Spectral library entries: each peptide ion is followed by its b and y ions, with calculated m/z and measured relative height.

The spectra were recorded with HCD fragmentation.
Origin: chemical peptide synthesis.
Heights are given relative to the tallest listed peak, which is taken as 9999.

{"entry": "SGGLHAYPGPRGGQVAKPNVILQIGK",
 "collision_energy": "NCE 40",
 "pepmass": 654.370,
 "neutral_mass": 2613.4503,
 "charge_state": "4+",
 "moz": [145.061, 147.113, 159.113, 202.082, 204.134, 315.166, 317.218, 365.189, 427.275, 445.277, 452.225, 491.308, 523.262, 547.281, 555.356, 558.361, 604.302, 648.678, 668.331, 671.445, 686.326, 717.865, 724.068, 753.384, 770.513, 783.378, 817.432, 840.400, 865.958, 884.556, 922.979, 981.609, 1335.655, 1434.724, 1505.761],
 "abundance": [1034, 4174, 138, 3942, 9999, 582, 5058, 185, 981, 2218, 5883, 1138, 7011, 575, 274, 3625, 624, 950, 6010, 2325, 4199, 3252, 331, 4350, 1380, 243, 1598, 400, 222, 708, 274, 1786, 305, 202, 287],
 "annotation": ["b2", "y1", "y3++", "b3", "y2", "b4", "y3", "b11+++", "y12+++", "y4", "b5", "y9++", "b6", "b11++", "y10++", "y5", "b13++", "b20+++", "b14++", "y6", "b7", "b15++", "b22+++", "b16++", "y7", "b8", "b17++", "b9", "b18++", "y8", "b19++", "y9", "b14", "b15", "b16"]}

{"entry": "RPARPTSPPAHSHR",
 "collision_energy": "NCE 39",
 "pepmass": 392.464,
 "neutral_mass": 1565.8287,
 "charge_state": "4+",
 "moz": [175.119, 254.161, 268.638, 312.178, 325.198, 340.204, 352.683, 383.720, 399.210, 432.246, 480.772, 516.291, 536.269, 607.306, 704.359],
 "abundance": [9999, 1100, 1088, 1268, 947, 833, 494, 8588, 5952, 510, 1950, 1748, 1627, 502, 1191],
 "annotation": ["y1", "b2", "y4++", "y2", "b3", "b6++", "y6++", "b7++", "y3", "b8++", "b9++", "b10++", "y4", "y5", "y6"]}

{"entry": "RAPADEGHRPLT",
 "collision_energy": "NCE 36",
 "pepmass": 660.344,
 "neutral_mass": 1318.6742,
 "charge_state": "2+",
 "moz": [495.747, 511.262, 600.815, 640.305, 680.384, 697.326, 809.426, 834.385, 1092.543, 1163.580],
 "abundance": [6186, 9999, 2370, 1959, 2602, 2375, 7914, 2517, 3525, 1816],
 "annotation": ["b9++", "b5", "b11++", "b6", "y6", "b7", "y7", "b8", "y10", "y11"]}

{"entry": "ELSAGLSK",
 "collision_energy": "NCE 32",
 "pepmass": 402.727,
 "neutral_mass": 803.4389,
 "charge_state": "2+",
 "moz": [147.113, 234.145, 243.134, 347.229, 404.250, 475.287, 562.320],
 "abundance": [6074, 7533, 1184, 1554, 7616, 3745, 9999],
 "annotation": ["y1", "y2", "b2", "y3", "y4", "y5", "y6"]}

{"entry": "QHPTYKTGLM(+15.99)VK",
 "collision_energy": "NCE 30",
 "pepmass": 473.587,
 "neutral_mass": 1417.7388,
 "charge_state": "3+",
 "moz": [147.113, 246.181, 266.125, 332.689, 393.217, 396.736, 506.301, 528.792, 563.322, 577.318, 664.370, 792.465, 955.528, 1056.576],
 "abundance": [1959, 954, 1304, 378, 1221, 728, 953, 1051, 4899, 9999, 6357, 1296, 1012, 303],
 "annotation": ["y1", "y2", "b2", "y6++", "y3", "y7++", "y4", "y9++", "y5", "y10++", "y6", "y7", "y8", "y9"]}